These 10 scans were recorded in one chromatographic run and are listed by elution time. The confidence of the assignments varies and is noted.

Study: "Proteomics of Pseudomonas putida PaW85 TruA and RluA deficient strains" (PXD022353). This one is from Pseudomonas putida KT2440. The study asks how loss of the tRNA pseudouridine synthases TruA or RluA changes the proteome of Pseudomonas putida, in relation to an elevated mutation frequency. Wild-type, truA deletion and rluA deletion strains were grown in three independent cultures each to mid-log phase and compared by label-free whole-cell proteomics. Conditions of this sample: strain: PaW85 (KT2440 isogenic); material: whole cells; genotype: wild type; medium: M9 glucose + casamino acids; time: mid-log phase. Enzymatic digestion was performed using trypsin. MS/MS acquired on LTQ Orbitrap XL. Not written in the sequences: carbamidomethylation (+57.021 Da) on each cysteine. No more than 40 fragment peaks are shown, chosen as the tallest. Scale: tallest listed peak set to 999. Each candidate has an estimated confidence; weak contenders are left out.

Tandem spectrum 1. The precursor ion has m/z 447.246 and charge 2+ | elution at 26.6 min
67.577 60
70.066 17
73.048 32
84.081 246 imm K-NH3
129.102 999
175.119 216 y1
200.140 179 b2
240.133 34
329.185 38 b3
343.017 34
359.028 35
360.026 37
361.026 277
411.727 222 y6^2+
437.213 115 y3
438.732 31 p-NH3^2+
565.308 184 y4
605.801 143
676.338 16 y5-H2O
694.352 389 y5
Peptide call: AKEKFDR
Posterior probability: 90%
Modifications: none; Stretches of unproven order: F5-D6

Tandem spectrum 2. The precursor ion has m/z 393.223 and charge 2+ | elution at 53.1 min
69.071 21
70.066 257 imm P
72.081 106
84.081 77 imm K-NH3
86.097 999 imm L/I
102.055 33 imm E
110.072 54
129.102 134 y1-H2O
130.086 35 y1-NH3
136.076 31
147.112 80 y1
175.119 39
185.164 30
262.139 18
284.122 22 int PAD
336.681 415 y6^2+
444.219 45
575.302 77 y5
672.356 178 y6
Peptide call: IPADLEK
Posterior probability: 70%

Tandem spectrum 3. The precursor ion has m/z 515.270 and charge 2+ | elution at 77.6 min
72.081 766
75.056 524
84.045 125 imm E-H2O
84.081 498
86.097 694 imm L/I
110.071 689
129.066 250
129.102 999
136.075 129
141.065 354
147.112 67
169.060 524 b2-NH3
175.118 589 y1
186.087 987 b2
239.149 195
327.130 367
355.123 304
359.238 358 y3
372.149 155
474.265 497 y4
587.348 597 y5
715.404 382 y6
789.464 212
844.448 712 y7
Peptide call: GQEQLDALR
Posterior probability: 99%
Modifications: none; Stretches of unproven order: G1-Q2, A7-L8

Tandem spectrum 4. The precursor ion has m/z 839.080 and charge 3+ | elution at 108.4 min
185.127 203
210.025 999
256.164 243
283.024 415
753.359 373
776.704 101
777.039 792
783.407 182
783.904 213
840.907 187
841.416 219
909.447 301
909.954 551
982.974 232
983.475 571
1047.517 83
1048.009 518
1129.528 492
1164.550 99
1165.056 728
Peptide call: not identified

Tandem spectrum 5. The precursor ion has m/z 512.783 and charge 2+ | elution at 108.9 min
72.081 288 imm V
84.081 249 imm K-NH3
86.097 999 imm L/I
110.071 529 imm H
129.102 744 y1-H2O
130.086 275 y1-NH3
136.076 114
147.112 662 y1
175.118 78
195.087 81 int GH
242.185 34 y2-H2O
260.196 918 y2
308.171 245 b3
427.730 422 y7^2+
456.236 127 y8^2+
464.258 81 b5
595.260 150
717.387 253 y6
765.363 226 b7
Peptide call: LGHGVWDLK
Posterior probability: 98%
Modifications: none; Stretches of unproven order: G4-V5, W6-D7

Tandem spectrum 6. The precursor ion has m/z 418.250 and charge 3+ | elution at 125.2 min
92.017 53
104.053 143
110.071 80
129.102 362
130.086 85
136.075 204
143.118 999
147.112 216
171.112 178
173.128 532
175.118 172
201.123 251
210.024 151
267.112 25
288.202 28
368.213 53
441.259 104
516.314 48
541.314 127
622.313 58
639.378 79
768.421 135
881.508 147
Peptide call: none found

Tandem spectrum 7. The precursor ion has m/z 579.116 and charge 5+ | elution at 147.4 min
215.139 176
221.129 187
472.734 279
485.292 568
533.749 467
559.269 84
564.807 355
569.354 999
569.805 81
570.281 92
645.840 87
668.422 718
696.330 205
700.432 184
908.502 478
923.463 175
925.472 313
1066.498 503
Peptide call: no confident match

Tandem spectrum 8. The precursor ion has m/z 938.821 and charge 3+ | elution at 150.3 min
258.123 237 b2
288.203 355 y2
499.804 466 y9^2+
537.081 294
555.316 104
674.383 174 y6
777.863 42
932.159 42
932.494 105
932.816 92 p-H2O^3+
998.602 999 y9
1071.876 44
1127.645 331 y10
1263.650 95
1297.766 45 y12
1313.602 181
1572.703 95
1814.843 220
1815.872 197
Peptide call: AWVEGMRADEGLTTGIEPVKTVGELR
Posterior probability: 60%

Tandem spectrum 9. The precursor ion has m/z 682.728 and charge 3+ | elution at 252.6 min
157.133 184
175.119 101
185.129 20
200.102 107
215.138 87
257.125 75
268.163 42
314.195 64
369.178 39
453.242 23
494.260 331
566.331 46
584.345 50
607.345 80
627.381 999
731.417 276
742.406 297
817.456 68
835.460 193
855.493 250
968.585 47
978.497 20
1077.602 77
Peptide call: unidentified

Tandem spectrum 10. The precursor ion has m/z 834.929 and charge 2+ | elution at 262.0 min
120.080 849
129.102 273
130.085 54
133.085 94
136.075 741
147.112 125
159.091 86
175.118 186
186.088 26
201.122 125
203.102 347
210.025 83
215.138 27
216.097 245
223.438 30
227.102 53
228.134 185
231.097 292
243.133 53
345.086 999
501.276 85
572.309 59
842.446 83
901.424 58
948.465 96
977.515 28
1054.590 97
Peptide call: not identified